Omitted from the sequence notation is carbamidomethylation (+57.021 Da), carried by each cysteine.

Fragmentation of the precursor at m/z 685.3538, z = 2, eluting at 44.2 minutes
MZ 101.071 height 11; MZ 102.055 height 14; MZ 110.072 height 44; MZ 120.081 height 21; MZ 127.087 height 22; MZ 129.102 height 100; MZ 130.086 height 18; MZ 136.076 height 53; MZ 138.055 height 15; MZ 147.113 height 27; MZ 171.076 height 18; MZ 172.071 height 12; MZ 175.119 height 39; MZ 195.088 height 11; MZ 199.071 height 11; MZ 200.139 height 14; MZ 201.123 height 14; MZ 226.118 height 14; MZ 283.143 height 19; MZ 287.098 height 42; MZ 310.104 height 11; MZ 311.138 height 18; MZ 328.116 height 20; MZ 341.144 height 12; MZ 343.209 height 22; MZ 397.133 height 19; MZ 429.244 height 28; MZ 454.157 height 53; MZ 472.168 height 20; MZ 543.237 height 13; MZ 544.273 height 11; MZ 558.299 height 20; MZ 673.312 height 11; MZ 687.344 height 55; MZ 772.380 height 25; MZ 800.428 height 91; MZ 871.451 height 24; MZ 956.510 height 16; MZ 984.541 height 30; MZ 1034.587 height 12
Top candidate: GNDVLVVEDGPQK - secure
Mods: none
Monoisotopic mass: 1368.6885 Da
Error: +3.3 ppm
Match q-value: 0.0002
Precursor neutral mass: 1368.693 Da
Order not shown by the fragments: G1-N2, G10-Q12
Interpreted peaks:
imm(Q)	101.07
imm(E)	102.06
y(1)-H2O	129.10
y(1)-NH3	130.09
y(1)	147.11
b(2)	172.07
b(3)	287.10
y(4)	429.24
y(5)	544.27
y(6)	673.31
y(7)	772.38
y(8)	871.45
y(9)	984.54

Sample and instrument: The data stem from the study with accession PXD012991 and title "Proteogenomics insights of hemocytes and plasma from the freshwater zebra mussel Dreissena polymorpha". Taxon: Dreissena polymorpha. Proteins were cut into peptides with trypsin. The measurements were made on Q Exactive.